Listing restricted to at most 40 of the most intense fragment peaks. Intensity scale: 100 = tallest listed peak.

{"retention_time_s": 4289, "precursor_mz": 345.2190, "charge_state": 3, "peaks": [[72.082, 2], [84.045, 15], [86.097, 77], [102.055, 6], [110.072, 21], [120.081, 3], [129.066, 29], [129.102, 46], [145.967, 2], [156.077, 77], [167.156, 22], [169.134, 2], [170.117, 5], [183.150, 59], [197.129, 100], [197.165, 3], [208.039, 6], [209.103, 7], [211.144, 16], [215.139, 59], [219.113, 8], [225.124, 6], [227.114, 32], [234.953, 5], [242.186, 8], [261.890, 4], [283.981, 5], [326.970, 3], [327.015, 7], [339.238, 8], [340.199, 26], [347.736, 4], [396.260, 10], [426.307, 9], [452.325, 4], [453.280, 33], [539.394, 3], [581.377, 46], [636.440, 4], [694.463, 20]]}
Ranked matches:
1. EIPLKILAH (confidence 99%)
Mods: none; Chemical formula: C49H84N12O12; Monoisotopic mass: 1032.6332 Da; Precursor mass error: +1.9 ppm; Matched intensity: 65%; Cleavages seen: 7 of 8; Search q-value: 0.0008; Precursor neutral mass: 1032.635 Da; Order not fixed by the main ion series: E1-I2
Assigned peaks:
156.08 → y1+
227.11 → y2+
340.20 → y3+
453.28 → y4+
581.38 → y5+
347.74 → y6++
396.26 → y7++
209.10 → y2-H2O+
225.12 → b2-H2O+
102.06 → a1+
215.14 → a2+
183.15 → int(IP-CO)
211.14 → int(IP)
242.19 → int(LK)
339.24 → int(PLK)
426.31 → int(KILA)
452.33 → int(IPLK)
84.05 → imm(E-H2O)
86.10 → imm(L/I)
110.07 → imm(H)

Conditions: Organism: Homo sapiens. Sample conditions: extract: MHC class I immunoprecipitated peptides. There was no protease digestion in this experiment. Data were collected on orbitrap.